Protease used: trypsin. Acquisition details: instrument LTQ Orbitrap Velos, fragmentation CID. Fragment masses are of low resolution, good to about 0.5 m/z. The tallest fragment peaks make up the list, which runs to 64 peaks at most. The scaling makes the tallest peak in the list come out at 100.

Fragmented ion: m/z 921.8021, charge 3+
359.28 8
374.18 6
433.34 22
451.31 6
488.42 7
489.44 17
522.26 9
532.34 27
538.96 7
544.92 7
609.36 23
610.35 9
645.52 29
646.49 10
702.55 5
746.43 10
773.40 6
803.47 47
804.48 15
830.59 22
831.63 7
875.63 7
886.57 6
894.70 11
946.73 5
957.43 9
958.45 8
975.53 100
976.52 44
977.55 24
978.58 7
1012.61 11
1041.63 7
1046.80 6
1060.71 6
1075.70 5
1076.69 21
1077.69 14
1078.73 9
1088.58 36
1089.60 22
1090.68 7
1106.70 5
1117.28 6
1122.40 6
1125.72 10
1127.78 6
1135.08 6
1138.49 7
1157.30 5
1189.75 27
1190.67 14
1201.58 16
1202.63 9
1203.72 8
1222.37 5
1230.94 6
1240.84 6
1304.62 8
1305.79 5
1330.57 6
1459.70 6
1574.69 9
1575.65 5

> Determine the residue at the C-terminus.
R (arginine).

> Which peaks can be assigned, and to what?
359.28	y3
522.26	y4
609.36	y5
746.43	y6
803.47	y7
975.53	y9
488.42	y9 2+
1088.58	y10
544.92	y10 2+
1201.58	y11
1330.57	y12
1459.70	y13
1574.69	y14
433.34	b1
532.34	b2
645.52	b3
702.55	b4
830.59	b5
489.44	b6 2+
1076.69	b7
1189.75	b8
957.43	y9-H2O
1157.30	y21-H2O 2+
610.35	y5 isotope
646.49	b3 isotope
804.48	y7 isotope
831.63	b5 isotope
976.52	y9 isotope
1077.69	b7 isotope
1089.60	y10 isotope
1190.67	b8 isotope
1202.63	y11 isotope
1575.65	y14 isotope

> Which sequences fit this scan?
(itraq8)-QVLGQM(ox)VIDEELLGDGHSYSPR
Certainty: 0.99
Other possibilities: none